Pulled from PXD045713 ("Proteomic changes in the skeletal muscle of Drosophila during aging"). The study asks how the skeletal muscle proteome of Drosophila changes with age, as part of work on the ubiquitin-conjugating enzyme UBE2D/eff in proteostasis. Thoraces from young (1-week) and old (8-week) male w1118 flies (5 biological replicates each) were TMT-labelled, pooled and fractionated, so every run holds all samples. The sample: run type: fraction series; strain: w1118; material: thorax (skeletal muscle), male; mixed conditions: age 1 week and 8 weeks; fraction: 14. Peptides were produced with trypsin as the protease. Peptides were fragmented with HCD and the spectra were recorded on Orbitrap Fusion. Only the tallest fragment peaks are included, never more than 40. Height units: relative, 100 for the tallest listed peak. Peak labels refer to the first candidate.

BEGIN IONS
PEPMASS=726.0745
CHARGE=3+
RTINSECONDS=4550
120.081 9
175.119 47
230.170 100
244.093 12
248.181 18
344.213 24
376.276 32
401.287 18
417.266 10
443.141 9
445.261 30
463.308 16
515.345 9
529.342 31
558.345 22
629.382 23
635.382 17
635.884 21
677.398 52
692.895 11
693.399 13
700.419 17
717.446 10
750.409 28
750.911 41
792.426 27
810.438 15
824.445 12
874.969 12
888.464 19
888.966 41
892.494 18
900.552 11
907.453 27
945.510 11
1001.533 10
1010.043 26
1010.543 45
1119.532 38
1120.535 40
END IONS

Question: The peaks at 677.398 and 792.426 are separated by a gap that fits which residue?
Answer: Taking the difference yields 115.028, in agreement with aspartate (D), residue mass 115.027.

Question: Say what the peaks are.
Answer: 175.119 y1 +R; 401.287 y3 +LL; 677.398 y5 +FE; 792.426 y6 +D; 907.453 y7 +D; 1119.532 y9 +PD; 344.213 b1 +[+229.1629]-N; 445.261 b2 +T; 558.345 b3 +I; 629.382 b4 +A; 700.419 b5 +A; 529.342 b6^2 +K[+229.1629]; 635.382 b8^2 +PD; 692.895 b9^2 +D; 750.409 b10^2 +D; 888.464 b12^2 +FE; 417.266 a2; 443.141 int. PDDD; 120.081 imm. F; 230.170 whole tag; 635.884 b8^2 iso1; 693.399 b9^2 iso1; 750.911 b10^2 iso1; 1120.535 y9 iso1

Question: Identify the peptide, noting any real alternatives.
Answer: {"[+229.1629]-NTIAAK[+229.1629]PDDDFELLR": "secure"}